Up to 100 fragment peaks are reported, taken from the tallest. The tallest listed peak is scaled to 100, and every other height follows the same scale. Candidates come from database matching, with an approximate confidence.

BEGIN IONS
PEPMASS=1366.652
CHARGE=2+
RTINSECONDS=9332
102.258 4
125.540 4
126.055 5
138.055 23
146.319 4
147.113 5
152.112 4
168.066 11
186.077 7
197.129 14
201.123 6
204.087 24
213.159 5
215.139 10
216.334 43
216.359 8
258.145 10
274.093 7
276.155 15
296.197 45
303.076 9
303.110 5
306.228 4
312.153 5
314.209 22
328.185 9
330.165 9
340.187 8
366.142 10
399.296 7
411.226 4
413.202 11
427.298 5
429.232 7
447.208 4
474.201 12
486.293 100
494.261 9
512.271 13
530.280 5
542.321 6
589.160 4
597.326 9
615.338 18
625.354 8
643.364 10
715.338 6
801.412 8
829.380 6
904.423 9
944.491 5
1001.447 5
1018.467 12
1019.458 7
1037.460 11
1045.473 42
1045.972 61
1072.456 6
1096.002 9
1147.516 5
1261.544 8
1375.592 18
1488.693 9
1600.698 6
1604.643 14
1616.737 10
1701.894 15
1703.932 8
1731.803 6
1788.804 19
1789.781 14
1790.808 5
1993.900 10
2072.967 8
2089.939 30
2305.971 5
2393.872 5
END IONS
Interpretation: LTVIDTPGFGDQINNENCWEPIEK [99%]
Intensity explained: 62% | Cleavages seen: 18 of 23 | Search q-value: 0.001 | Neutral mass: 2731.289 Da | Residues whose order the peaks leave open: L1-T2, P7-F9, G10-D11, P21-I22
Fragment assignments:
mz,ion
147.113,y1
276.155,y2
486.293,y4
615.338,y5
801.412,y6
904.423,y7
1018.467,y8
1147.516,y9
1261.544,y10
1375.592,y11
1488.693,y12
1616.737,y13
1788.804,y15
2089.939,y18
1045.473,y18++
1096.002,y19++
2305.971,y20
215.139,b2
314.209,b3
427.298,b4
542.321,b5
643.364,b6
944.491,b9
258.145,y2-H2O
597.326,y5-H2O
1001.447,y8-NH3
197.129,b2-H2O
296.197,b3-H2O
625.354,b6-H2O
399.296,a4
201.123,TV internal
213.159,VI internal
328.185,VID internal
330.165,IDT internal
340.187,EPI internal
474.201,PGFGD internal
1045.972,y18++ iso1

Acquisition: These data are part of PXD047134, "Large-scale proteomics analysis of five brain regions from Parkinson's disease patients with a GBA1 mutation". The sample material stems from Homo sapiens. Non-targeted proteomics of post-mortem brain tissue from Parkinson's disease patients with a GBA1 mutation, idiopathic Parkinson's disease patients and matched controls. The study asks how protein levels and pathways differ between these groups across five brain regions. Experimental condition: material: brain tissue; clinical group: idiopathic Parkinson's disease. Protein digestion was performed with trypsin. Acquisition: HCD on Q Exactive HF.